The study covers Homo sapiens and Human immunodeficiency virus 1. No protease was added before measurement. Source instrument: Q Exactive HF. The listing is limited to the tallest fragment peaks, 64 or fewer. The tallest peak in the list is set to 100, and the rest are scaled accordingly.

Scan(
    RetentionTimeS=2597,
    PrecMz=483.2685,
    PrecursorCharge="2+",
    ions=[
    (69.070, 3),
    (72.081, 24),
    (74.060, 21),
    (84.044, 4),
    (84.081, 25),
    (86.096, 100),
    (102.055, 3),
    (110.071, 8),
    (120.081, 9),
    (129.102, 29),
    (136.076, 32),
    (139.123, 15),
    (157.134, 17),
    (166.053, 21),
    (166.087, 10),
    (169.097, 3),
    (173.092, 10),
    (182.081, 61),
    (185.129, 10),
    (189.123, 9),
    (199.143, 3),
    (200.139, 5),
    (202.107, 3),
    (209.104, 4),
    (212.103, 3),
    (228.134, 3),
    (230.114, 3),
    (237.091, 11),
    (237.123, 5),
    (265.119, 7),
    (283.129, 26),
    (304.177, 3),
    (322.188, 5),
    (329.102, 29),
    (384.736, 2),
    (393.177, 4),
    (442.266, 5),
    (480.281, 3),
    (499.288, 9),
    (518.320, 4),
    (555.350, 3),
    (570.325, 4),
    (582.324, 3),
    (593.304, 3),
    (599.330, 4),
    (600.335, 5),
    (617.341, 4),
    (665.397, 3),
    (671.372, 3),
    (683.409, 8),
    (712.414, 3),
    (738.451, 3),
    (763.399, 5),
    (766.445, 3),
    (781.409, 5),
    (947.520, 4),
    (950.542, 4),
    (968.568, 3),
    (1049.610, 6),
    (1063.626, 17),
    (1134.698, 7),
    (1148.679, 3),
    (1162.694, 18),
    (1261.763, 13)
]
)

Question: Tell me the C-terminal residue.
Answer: Residue: tyrosine (Y).

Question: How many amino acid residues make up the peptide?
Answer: The peptide is 9 residues long.

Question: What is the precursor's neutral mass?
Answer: 964.522 Da, i.e. (m/z − 1.00728) × 2.

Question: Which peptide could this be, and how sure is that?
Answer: LAKELGATY (confident)

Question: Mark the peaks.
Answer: 182.081 -> y_1, 283.129 -> y_2, 781.409 -> y_7, 185.129 -> b_2, 442.266 -> b_4, 555.350 -> b_5, 683.409 -> b_7, 265.119 -> y_2-H2O, 393.177 -> y_4-H2O, 763.399 -> y_7-H2O, 665.397 -> b_7-H2O, 766.445 -> b_8-H2O, 157.134 -> a_2, 173.092 -> AT internal, 200.139 -> AK internal, 212.103 -> GAT-H2O internal, 230.114 -> GAT internal, 74.060 -> immonium T, 84.044 -> immonium E-H2O, 84.081 -> immonium K-NH3, 86.096 -> immonium L/I, 102.055 -> immonium E, 136.076 -> immonium Y

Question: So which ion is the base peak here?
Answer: m/z 86.096 is labelled immonium L/I, which refers to the immonium ion of leucine or isoleucine.

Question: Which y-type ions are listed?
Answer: y1, y2 and y7.

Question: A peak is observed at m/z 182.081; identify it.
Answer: That peak, m/z 182.081, is y_1: the last residue (Y), charge 1+.